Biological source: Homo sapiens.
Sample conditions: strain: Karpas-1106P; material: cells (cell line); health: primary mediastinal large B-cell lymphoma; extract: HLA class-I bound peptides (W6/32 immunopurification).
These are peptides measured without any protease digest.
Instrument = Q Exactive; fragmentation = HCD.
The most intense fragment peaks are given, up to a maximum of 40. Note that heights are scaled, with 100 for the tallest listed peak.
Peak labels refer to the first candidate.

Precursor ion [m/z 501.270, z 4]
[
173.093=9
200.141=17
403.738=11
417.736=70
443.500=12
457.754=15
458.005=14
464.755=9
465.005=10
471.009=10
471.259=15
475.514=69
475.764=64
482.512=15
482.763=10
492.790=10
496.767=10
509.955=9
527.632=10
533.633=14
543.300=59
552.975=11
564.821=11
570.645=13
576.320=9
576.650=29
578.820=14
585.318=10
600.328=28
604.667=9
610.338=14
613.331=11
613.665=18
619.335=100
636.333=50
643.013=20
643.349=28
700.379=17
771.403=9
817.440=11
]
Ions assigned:
200.14 int. KA
417.74 b7++
496.77 parent-H2O++++
509.96 b14+++
533.63 b15+++
543.30 b10++
576.65 b16+++
578.82 b11++
600.33 b17+++
619.34 b18+++
636.33 b12++
643.01 b19+++
643.35 b19+++ isotope
700.38 b13++
817.44 b7-NH3
Ranked matches:
1. TYRRSAVPPGADKKAEAGAG (confident, 99%)
Modifications: none; Formula: C85H140N28O28; Theoretical neutral mass: 2001.0392 Da; Explained intensity: 55%; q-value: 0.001; Protein: Small ribosomal subunit protein eS10 (RPS10, P46783); Position in protein: 126-145; Protein's organism: Homo sapiens; Residues the ladder does not order: T1-V7, P8-G10